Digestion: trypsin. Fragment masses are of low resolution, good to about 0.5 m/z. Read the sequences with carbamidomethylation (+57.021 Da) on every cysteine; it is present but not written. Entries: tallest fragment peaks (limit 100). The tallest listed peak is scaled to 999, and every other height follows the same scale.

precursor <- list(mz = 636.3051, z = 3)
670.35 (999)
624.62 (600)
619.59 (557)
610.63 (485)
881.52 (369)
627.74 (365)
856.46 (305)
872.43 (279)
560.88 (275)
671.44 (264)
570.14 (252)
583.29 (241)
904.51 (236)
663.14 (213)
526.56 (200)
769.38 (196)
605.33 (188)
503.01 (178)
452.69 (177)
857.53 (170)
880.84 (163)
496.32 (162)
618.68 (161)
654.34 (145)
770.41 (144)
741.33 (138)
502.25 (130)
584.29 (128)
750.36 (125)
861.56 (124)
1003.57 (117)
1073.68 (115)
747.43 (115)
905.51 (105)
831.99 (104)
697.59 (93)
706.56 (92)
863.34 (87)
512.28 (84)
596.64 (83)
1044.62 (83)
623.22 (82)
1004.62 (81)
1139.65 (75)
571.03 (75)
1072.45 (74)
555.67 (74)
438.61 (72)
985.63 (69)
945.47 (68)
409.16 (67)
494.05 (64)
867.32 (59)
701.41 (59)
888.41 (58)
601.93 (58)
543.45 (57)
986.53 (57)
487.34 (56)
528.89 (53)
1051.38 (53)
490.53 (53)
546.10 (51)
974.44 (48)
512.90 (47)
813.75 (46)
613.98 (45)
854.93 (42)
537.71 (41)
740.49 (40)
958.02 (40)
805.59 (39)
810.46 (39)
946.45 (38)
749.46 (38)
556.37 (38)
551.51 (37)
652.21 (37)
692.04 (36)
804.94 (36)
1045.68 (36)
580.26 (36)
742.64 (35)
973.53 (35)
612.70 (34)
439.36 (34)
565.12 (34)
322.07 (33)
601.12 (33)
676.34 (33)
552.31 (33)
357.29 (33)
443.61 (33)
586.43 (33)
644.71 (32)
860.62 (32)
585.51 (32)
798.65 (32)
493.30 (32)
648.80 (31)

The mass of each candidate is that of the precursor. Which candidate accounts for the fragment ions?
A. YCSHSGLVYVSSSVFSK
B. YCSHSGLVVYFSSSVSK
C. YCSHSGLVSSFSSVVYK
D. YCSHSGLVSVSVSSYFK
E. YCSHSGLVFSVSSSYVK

The answer is E. Matched b and y ions stand at 14 for A, 11 for B, 12 for C, 12 for D and 22 for E.

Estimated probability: 0.99
Peak labels: y3 (409.16), b8 2+ (452.69), y4 (496.32), y9 2+ (502.25), b9 2+ (526.56), b10-H2O 2+ (560.88), y5 (583.29), b11 2+ (619.59), b12 2+ (663.14), y6 (670.35), y6 13C (671.44), b13 2+ (706.56), y7 (769.38), y8 (856.46), y8 13C (857.53), b16 2+ (880.84), b8 (904.51), b8 13C (905.51), y9 (1003.57), y9 13C (1004.62)